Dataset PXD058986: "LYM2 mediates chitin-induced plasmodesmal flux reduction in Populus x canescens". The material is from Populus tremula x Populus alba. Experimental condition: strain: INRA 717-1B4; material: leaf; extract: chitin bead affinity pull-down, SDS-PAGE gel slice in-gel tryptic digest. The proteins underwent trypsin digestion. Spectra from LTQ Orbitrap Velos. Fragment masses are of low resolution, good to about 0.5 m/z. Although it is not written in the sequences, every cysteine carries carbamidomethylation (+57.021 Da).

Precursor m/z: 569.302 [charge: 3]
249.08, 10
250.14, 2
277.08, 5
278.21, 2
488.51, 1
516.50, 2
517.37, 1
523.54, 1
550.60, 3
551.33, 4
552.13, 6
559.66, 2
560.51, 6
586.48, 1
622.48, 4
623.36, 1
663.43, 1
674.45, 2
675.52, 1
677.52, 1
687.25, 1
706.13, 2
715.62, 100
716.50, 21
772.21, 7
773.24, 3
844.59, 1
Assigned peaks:
| m/z | ion |
|---|---|
| 622.48 | y11++ |
| 715.62 | y13++ |
| 772.21 | y14++ |
| 277.08 | b2 |
| 560.51 | b10++ |
| 551.33 | b10-H2O++ |
| 249.08 | a2 |
Suggested sequence: YLGEYVHGLSVEALR 99%
Explained intensity: 71%; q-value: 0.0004; Neutral mass: 1704.884 Da